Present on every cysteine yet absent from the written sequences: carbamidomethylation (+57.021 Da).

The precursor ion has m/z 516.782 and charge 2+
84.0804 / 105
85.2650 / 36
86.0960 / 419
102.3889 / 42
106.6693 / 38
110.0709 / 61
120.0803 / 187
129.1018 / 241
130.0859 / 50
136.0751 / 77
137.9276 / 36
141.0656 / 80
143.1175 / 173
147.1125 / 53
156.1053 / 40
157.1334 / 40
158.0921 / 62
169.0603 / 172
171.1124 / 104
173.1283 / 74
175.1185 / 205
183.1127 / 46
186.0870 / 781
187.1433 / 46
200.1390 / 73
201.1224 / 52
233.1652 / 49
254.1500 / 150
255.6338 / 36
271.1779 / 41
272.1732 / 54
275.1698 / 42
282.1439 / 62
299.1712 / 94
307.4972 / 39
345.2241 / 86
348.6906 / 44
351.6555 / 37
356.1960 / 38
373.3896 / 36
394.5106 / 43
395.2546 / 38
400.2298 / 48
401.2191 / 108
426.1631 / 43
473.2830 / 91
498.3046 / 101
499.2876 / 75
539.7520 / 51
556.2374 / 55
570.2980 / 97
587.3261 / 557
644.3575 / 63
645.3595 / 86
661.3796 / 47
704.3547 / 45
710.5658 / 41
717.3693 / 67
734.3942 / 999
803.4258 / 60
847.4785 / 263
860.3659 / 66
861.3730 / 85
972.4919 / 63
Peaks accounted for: y1 +R at 175.1185 | y3 +GI at 345.2241 | y4 +Q at 473.2830 | y5 +N at 587.3261 | y6 +F at 734.3942 | y7 +I at 847.4785 | b2 +AN at 186.0870 | b3 +I at 299.1712 | y5-NH3 at 570.2980 | y6-NH3 at 717.3693 | b2-NH3 at 169.0603 | b3-NH3 at 282.1439 | a2 at 158.0921 | a3 at 271.1779 | int(GI-CO) at 143.1175 | int(GI) at 171.1124 | imm(L/I) at 86.0960 | imm(F) at 120.0803
Leading candidate: ANIFNQGIR
Confidence: very high, 99%
Close rivals: none
Molecular formula: C45H73N15O13; Calculated monoisotopic mass: 1031.5512 Da; Stretches of unproven order: A1-N2, G7-I8

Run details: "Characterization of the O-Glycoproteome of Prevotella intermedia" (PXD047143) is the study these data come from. The biological source of the sample is Prevotella intermedia ATCC 25611 = DSM 20706. Recorded for this sample: strain: ATCC 25611. The digestion used trypsin. Data were collected on Orbitrap Fusion Lumos.